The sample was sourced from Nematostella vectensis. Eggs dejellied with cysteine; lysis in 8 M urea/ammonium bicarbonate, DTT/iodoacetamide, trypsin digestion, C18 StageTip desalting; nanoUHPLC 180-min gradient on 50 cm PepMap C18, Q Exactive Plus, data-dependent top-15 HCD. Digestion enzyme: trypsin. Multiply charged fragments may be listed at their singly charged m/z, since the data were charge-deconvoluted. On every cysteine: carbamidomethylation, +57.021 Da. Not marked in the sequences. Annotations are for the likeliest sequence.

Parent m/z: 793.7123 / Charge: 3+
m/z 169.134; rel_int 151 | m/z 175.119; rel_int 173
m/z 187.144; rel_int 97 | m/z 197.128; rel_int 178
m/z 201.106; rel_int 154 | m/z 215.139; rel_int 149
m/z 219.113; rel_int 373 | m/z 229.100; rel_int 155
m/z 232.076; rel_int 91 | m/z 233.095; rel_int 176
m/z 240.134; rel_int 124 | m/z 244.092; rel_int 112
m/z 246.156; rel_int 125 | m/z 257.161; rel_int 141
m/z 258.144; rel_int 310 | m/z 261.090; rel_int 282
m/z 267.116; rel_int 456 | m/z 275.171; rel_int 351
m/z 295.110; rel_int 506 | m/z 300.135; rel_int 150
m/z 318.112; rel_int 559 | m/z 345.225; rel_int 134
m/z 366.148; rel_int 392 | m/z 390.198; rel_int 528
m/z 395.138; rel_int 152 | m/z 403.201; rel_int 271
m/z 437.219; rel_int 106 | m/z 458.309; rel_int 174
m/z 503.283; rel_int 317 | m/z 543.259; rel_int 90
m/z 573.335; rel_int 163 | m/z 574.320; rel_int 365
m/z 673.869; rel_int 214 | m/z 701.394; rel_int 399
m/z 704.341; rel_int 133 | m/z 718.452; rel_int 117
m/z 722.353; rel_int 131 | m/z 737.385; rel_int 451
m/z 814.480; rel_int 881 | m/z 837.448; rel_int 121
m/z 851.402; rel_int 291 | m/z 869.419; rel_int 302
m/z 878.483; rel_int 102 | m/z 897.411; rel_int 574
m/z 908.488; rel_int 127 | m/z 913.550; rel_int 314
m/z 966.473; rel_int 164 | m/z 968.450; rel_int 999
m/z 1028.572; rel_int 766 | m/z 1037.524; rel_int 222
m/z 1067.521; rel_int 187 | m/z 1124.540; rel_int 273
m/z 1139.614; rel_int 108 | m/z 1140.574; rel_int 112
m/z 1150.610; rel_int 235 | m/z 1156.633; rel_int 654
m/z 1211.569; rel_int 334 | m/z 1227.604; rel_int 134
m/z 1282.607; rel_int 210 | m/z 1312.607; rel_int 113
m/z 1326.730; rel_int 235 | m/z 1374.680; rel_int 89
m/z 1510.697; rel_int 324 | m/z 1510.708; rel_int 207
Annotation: y2 275.17; y3 390.20; y4 503.28; y5 574.32; y6 737.39; y7 897.41; y8 968.45; y9 1067.52; y10 1124.54; y11 1211.57; y12 1282.61; y14 1510.71; b2 295.11; b3 366.15; b7 722.35; b8 869.42; b9 966.47; b13 1312.61; y2-H2O 257.16; y2-NH3 258.14; b7-H2O 704.34; b8-H2O 851.40; a2 267.12; internal-PM-CO 201.11; internal-PM 229.10; internal-AC 232.08; internal-DQ 244.09; internal-PMA 300.14; internal-ACY 395.14; internal-PMASGV 543.26
Plausible peptides: {"YMAVGSLFPMASGVACYAIDQK": 0.99}
Elemental formula: C106H163N25O31S3
Theoretical neutral mass: 2378.1109 Da
Precursor mass error: +1.8 ppm
Share of listed intensity explained: 51%
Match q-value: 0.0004
Precursor neutral mass: 2378.115 Da
Order not shown by the fragments: Y1-M2, V4-L7, Q21-K22